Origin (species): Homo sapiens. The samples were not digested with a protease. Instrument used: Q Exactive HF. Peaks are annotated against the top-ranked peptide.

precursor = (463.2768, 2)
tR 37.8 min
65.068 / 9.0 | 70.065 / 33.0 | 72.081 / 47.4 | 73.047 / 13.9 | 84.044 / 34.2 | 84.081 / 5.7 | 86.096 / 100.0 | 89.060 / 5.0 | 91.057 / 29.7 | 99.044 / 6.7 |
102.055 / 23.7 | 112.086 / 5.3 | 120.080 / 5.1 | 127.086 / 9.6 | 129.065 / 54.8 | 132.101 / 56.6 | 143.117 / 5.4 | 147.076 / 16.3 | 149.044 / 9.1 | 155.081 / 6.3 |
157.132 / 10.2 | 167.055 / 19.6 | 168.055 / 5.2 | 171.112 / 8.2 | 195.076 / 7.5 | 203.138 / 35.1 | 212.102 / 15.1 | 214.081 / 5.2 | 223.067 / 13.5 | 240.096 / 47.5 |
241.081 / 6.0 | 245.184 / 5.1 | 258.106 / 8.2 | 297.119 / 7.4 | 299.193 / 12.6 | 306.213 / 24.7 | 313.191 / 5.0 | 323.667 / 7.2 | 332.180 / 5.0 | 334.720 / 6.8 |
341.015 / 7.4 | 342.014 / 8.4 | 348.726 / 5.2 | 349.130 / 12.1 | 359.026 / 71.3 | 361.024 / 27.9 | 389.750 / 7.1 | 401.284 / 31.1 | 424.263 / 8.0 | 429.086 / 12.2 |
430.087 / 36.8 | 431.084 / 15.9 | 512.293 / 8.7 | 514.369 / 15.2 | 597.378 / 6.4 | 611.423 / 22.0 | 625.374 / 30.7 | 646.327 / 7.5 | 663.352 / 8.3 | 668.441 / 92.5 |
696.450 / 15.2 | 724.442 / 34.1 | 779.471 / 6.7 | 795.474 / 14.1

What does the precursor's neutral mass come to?
It is 924.539 Da, since (m/z − 1.00728) × 2 gives that value.

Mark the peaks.
132.10 is y_1 | 245.18 is y_2 | 401.28 is y_3 | 514.37 is y_4 | 611.42 is y_5 | 306.21 is y_5(2+) | 668.44 is y_6 | 334.72 is y_6(2+) | 258.11 is b_2 | 779.47 is y_7-NH3 | 240.10 is b_2-H2O | 241.08 is b_2-NH3 | 297.12 is b_3-H2O | 663.35 is b_6-H2O | 332.18 is b_6-H2O(2+) | 102.06 is a_1 | 127.09 is int. GP-CO | 155.08 is int. GP | 424.26 is int. GPLR | 70.07 is imm. P | 84.04 is imm. E-H2O | 86.10 is imm. L/I | 112.09 is imm. R-NH3

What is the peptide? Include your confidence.
EQGPLRLI
Certainty: strong

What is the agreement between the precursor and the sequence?
Calculated m/z: 463.2769; error: -0.2 ppm.

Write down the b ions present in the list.
b2.